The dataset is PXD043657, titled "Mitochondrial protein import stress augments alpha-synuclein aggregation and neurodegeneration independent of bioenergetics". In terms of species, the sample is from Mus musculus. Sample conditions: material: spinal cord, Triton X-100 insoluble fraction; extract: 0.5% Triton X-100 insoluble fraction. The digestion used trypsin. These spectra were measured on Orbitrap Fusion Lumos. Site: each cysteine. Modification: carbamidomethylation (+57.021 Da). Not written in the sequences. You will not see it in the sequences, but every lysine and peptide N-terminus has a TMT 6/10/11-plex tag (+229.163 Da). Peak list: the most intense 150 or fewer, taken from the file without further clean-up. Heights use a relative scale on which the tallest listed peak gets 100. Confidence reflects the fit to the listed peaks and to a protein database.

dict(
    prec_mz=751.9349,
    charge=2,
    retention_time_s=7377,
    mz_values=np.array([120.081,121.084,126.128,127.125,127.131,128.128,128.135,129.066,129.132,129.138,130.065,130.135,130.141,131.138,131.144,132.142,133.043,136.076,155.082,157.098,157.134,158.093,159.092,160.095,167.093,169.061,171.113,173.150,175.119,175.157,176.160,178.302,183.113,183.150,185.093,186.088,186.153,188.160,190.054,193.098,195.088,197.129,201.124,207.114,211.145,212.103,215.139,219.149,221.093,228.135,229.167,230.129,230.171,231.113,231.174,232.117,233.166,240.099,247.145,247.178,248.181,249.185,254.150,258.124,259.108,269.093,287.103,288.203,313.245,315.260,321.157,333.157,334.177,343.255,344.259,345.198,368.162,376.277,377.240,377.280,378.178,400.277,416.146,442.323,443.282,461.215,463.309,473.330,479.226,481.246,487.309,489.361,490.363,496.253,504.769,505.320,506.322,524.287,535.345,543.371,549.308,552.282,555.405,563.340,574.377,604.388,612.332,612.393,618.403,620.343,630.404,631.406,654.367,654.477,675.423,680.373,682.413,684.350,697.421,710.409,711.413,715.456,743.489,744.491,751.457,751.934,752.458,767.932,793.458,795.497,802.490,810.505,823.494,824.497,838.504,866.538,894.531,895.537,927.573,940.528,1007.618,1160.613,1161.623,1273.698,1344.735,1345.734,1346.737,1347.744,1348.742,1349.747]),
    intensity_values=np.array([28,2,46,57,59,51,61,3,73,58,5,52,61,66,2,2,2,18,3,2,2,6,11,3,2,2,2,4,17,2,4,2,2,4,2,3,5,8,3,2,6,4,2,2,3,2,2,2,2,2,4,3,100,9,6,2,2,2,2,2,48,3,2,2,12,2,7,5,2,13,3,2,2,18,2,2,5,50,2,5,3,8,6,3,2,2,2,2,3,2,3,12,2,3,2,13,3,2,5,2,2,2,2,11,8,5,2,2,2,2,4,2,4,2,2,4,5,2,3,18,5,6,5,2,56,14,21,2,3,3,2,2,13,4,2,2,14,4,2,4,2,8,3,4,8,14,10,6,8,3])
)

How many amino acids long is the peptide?
It contains 11 residues.

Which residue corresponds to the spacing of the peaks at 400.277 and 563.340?
Measured gap 163.063 versus residue mass 163.063: a match to tyrosine (Y).

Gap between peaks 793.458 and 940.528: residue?
The interval measures 147.070 and matches phenylalanine (F), residue mass 147.068.

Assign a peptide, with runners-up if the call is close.
LGYFLALTGYR
Confidence: 0.99
Runners-up: none

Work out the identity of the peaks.
175.119 -> y1 +R, 496.253 -> y4 +TGY, 680.373 -> y6 +AL, 793.458 -> y7 +L, 940.528 -> y8 +F, 1160.613 -> y10 +GY, 343.255 -> b1 +L, 400.277 -> b2 +G, 563.340 -> b3 +Y, 710.409 -> b4 +F, 823.494 -> b5 +L, 894.531 -> b6 +A, 1007.618 -> b7 +L, 158.093 -> y1-NH3, 321.157 -> y2-NH3, 378.178 -> y3-NH3, 479.226 -> y4-NH3, 315.260 -> a1, 535.345 -> a3, 682.413 -> a4, 795.497 -> a5, 866.538 -> a6, 751.934 -> precursor 2+, 368.162 -> internal GYF, 481.246 -> internal GYFL, 120.081 -> imm F, 136.076 -> imm Y, 230.171 -> tag ion, 126.128 -> reporter, 127.125 -> reporter, 127.131 -> reporter, 128.128 -> reporter, 128.135 -> reporter, 129.132 -> reporter, 129.138 -> reporter, 130.135 -> reporter, 130.141 -> reporter, 131.138 -> reporter, 131.144 -> reporter, 121.084 -> imm F isotope, 132.142 -> reporter isotope, 231.174 -> tag ion isotope, 344.259 -> b1 isotope, 711.413 -> b4 isotope, 824.497 -> b5 isotope, 895.537 -> b6 isotope, 1161.623 -> y10 isotope

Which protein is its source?
3-hydroxyisobutyryl-CoA hydrolase, mitochondrial (Hibch, Q8QZS1), residues 190 to 200.

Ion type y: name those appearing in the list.
y1, y4, y6, y7, y8 and y10.

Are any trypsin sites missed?
Missed cleavages: none.